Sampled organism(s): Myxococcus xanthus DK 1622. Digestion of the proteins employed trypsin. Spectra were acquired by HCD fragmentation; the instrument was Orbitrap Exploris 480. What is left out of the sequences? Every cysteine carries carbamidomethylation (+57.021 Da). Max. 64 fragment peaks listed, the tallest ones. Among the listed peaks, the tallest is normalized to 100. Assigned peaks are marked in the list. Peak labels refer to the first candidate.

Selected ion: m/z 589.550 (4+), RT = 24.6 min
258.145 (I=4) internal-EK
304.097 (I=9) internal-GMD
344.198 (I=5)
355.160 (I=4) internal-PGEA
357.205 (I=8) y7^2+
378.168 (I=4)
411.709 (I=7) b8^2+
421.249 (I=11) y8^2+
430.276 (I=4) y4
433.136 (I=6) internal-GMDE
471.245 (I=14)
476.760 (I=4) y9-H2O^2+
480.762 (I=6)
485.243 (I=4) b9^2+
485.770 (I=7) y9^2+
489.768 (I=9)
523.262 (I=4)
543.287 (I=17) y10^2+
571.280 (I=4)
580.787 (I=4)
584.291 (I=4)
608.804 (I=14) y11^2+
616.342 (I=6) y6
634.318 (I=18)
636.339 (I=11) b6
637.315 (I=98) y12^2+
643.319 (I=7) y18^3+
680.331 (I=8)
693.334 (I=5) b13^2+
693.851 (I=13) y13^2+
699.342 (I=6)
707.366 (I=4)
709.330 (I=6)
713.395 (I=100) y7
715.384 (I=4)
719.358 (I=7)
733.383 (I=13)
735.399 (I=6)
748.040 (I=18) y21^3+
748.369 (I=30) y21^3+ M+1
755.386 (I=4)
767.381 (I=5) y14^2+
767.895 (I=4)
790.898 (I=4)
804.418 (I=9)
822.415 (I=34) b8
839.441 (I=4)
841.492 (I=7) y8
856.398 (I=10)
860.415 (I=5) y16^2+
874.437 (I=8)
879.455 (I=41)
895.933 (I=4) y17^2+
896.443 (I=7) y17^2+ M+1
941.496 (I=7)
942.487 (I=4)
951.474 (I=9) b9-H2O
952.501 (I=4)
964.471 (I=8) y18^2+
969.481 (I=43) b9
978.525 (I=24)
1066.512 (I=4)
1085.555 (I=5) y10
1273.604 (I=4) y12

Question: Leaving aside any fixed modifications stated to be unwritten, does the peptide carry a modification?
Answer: No, there is none to report.

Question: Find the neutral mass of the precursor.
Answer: Taking the proton mass 1.00728 off the m/z and then multiplying by 4 gives 2354.171 Da.

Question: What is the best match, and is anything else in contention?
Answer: ISVQHAADFIGMDEKPGEALAR, probability 99%

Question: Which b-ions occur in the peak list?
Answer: b6, b8, b9 and b13.

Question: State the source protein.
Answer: Phosphate acyltransferase (plsX, Q1D9B1), residues 64 to 85.

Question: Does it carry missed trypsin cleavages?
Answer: No, none.

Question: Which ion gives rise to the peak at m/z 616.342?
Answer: Peak at m/z 616.342, assigned y6: the last 6 residues (GEALAR), charge 1+.